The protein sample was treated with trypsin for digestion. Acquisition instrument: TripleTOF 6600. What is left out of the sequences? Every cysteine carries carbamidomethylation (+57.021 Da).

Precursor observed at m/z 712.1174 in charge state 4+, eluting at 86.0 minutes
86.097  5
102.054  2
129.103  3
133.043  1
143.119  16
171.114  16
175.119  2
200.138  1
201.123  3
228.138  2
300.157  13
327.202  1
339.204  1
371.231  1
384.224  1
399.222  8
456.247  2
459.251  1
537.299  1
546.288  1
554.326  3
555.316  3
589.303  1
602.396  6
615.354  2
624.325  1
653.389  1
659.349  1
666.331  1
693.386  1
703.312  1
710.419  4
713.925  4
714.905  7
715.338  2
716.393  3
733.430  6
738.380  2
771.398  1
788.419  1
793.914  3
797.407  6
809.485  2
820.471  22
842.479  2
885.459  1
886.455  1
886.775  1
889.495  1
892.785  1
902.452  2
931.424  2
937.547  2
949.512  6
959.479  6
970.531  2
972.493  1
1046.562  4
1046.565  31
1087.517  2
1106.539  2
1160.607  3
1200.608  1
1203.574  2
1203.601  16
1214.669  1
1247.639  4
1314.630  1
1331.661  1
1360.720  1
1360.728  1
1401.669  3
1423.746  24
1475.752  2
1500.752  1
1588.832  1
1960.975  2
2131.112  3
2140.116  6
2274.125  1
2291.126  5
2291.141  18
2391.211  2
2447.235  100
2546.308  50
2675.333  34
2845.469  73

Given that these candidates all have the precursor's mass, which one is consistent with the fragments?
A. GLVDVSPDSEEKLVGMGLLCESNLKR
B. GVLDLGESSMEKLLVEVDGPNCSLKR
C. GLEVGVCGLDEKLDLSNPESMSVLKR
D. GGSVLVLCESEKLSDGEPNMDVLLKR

C (GLEVGVCGLDEKLDLSNPESMSVLKR). The number of matched b and y ions is 4 for A, 4 for B, 27 for C and 3 for D.

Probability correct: 99%
Matched peaks: 86.097 -> Imm-L/I, 102.054 -> Imm-E, 133.043 -> Imm-C(cam), 143.119 -> a2+, 171.114 -> b2+, 175.119 -> y1+, 200.138 -> y3-NH3++, 201.123 -> internal-LS, 300.157 -> b3+, 371.231 -> a4+, 399.222 -> b4+, 456.247 -> b5+, 537.299 -> b6-H2O+, 555.316 -> b6+, 602.396 -> y5+, 624.325 -> y11++, 715.338 -> b7+, 733.430 -> y6+, 738.380 -> y13++, 797.407 -> y21+++, 820.471 -> y7+, 885.459 -> b9+, 949.512 -> y8+, 972.493 -> y17-NH3++, 1046.565 -> y9+, 1160.607 -> y10+, 1247.639 -> y11+, 1360.728 -> y12+, 1475.752 -> y13+, 1588.832 -> y14+, 1960.975 -> y17+, 2131.112 -> y19+, 2274.125 -> y20-NH3+, 2291.141 -> y20+, 2447.235 -> y22+, 2546.308 -> y23+, 2675.333 -> y24+